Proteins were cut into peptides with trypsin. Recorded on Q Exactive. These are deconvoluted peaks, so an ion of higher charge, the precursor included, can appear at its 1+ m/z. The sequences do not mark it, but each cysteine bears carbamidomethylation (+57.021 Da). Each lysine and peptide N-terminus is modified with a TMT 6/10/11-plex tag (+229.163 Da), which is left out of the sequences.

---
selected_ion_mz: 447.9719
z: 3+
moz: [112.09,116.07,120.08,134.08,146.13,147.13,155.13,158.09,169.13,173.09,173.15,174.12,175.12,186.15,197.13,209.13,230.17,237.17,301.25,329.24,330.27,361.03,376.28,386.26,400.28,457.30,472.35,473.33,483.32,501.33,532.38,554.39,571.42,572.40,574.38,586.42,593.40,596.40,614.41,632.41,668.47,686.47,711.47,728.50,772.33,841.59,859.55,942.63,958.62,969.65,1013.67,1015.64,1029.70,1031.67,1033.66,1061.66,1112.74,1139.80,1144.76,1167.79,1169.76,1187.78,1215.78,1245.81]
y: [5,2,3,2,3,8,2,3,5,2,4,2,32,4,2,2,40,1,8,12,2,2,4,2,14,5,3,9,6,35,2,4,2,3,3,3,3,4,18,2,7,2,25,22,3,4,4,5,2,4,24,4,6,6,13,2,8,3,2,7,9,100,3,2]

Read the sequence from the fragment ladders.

With a charge of 3+, the precursor at m/z 447.9719 amounts to 1340.894 Da as a neutral molecule.

y series, C-terminal residue first, counted from water plus a proton (19.018):
y1 175.12: +156.10 = R
y2 532.38: +357.26 = K(+229.16)
y4 728.50: +196.12 = a gap, perhaps P + V
y5 841.59: +113.09 = L/I
y6 942.63: +101.04 = T
y7 1013.67: +71.04 = A
MH+ - last y ion: 328.23 = V with the terminal +229.16

b series, N-terminal residue first, counted from a proton (1.007):
b1 329.24: +328.23 = V with the terminal +229.16
b2 400.28: +71.04 = A
b3 501.33: +101.05 = T
b4 614.41: +113.08 = L/I
b ion 1167.79: +553.38 = residues not identified by this step
From the last b ion up to MH+ less water: 156.10 = R

The steps fix VATL[gap 196.12]KR, where a mass stands for residues that they leave open. I and L are not distinguished.

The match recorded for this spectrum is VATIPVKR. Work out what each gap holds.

196.12: PV, 196.121 by calculation
Calculated mass 1340.891 Da; observed 1340.894 Da.

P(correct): 99%
Annotation:
| m/z | ion |
|---|---|
| 175.12 | y1 |
| 532.38 | y2 |
| 728.50 | y4 |
| 841.59 | y5 |
| 942.63 | y6 |
| 1013.67 | y7 |
| 329.24 | b1 |
| 400.28 | b2 |
| 501.33 | b3 |
| 614.41 | b4 |
| 1167.79 | b7 |
| 158.09 | y1-NH3 |
| 483.32 | b3-H2O |
| 596.40 | b4-H2O |
| 301.25 | a1 |
| 473.33 | a3 |
| 586.42 | a4 |
| 1139.80 | a7 |
| 169.13 | int PV-CO |
| 173.09 | int AT |
| 197.13 | int PV |
| 554.39 | int PVK |
| 112.09 | immonium R-NH3 |
| 230.17 | whole tag |